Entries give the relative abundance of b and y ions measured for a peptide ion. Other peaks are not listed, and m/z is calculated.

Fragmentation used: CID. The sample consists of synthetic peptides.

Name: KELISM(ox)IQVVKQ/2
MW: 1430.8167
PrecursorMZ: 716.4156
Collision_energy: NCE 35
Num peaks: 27
258.14 8 b2
275.17 25 y2
371.23 7 b3
374.24 13 y3
416.24 2 b7^2
431.25 1 y7^2
473.31 9 y4
480.27 3 b8^2
484.31 19 b4
529.80 8 b9^2
531.30 1 y9^2
571.34 7 b5
579.33 5 b10^2
601.37 9 y5
643.38 18 b11^2
652.37 12 y11^2
718.38 1 b6
831.46 15 b7
861.49 5 y7
948.52 32 y8
959.52 16 b8
1058.59 43 b9
1061.60 12 y9
1157.66 100 b10
1174.69 13 y10
1285.75 17 b11
1303.73 11 y11

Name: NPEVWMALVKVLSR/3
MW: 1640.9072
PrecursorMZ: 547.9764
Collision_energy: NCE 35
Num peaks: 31
175.12 2 y1
188.12 1 y3^2
212.10 11 b2
262.15 5 y2
301.70 6 y5^2
341.15 17 b3
351.24 6 y6^2
375.24 11 y3
407.78 13 y7^2
440.21 17 b4
443.30 21 y8^2
474.30 25 y4
508.82 48 y9^2
601.86 100 y10^2
602.40 94 y5
626.29 5 b5
634.35 3 b11^2
651.39 84 y11^2
701.47 9 y6
715.91 91 y12^2
734.41 17 b13^2
757.33 4 b6
764.44 18 y13^2
814.55 2 y7
828.37 4 b7
885.59 3 y8
941.45 3 b8
1016.63 1 y9
1040.52 3 b9
1168.62 1 b10
1267.69 1 b11

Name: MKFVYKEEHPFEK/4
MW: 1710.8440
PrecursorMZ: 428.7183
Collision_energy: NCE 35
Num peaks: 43
147.11 5 y1
204.11 1 b3^2
212.12 1 y3^2
219.78 1 y5^3
253.64 1 b4^2
260.64 100 y4^2
262.80 1 y6^3
276.16 2 y2
309.50 1 b7^3
329.17 1 y5^2
335.18 1 b5^2
348.51 2 y8^3
393.69 7 y6^2
398.20 19 b9^3
399.22 7 b6^2
402.86 5 y9^3
407.21 3 b3
423.22 7 y3
435.89 1 y10^3
458.21 4 y7^2
463.74 6 b7^2
479.57 3 b11^3
506.28 4 b4
520.28 22 y4
522.26 29 y8^2
522.59 29 b12^3
528.27 93 b8^2
596.79 66 b9^2
603.79 15 y9^2
645.32 1 b10^2
653.33 8 y10^2
657.34 1 y5
669.34 2 b5
718.86 3 b11^2
726.86 18 y11^2
783.38 1 b12^2
786.38 3 y6
797.44 1 b6
915.42 1 y7
926.48 1 b7
1043.52 1 y8
1055.52 1 b8
1206.58 1 y9

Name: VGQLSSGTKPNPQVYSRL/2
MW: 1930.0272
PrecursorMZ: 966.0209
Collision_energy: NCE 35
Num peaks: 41
285.16 1 b3
288.20 1 y2
375.24 2 y3
398.24 1 b4
478.26 1 b10^2
485.27 1 b5
535.29 1 b11^2
537.29 1 y9^2
538.30 12 y4
572.30 1 b6
601.34 1 y10^2
629.33 1 b7
637.37 6 y5
651.86 1 y11^2
680.37 1 y12^2
723.89 4 y13^2
730.37 4 b8
765.43 1 y6
767.40 8 y14^2
822.42 2 b16^2
823.95 11 y15^2
858.47 8 b9
862.48 23 y7
887.98 5 y16^2
900.47 11 b17^2
916.49 7 y17^2
955.52 1 b10
976.52 3 y8
1069.56 10 b11
1073.57 100 y9
1166.62 1 b12
1201.67 13 y10
1294.68 3 b13
1302.72 6 y11
1359.74 11 y12
1393.74 8 b14
1446.77 9 y13
1533.80 9 y14
1556.81 2 b15
1643.84 1 b16
1646.89 1 y15

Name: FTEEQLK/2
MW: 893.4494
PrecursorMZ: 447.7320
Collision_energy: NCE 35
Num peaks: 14
147.11 2 y1
249.12 31 b2
259.15 1 y4^2
260.20 3 y2
323.67 1 y5^2
374.20 2 y6^2
378.17 1 b3
388.26 3 y3
507.21 1 b4
517.30 12 y4
635.27 2 b5
646.34 100 y5
747.39 20 y6
748.35 8 b6